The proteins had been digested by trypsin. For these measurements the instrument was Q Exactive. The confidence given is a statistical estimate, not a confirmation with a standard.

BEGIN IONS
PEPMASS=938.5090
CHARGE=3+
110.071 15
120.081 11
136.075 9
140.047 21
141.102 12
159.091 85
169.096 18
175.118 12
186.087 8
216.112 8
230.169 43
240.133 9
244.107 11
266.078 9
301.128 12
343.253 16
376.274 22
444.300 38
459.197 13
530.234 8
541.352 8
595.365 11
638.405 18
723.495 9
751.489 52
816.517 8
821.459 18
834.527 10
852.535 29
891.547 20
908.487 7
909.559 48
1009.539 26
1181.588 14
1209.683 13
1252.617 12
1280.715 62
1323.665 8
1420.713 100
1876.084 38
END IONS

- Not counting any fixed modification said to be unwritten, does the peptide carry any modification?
  Yes, a TMT 6/10/11-plex tag on the N-terminus.

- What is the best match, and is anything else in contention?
  1. (tmt)-LTPPITGWNALPAAGDTSPEAHLVR [confident, 99%]

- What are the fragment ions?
  y1 175.12, y5 595.37, y7 821.46, y8 908.49, y9 1009.54, y11 1181.59, y12 1252.62, y13 1323.67, y14 1420.71, b1 343.25, b2 444.30, b3 541.35, b4 638.41, b5 751.49, b6 852.54, b7 909.56, b9 1209.68, b10 1280.72, b6-H2O 834.53, b7-H2O 891.55, a5 723.50, internal-PA-CO 141.10, internal-PA 169.10, internal-NA 186.09, internal-GW-CO 216.11, internal-PAA 240.13, internal-GW 244.11, internal-WN 301.13, internal-TGWN 459.20, Imm-H 110.07, Imm-W 159.09, cleaved tag 230.17

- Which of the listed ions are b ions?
  b1, b2, b3, b4, b5, b6, b7, b9 and b10.

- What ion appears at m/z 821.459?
  The identity of the m/z 821.459 peak is y7: the last 7 residues (PEAHLVR), charge 1+.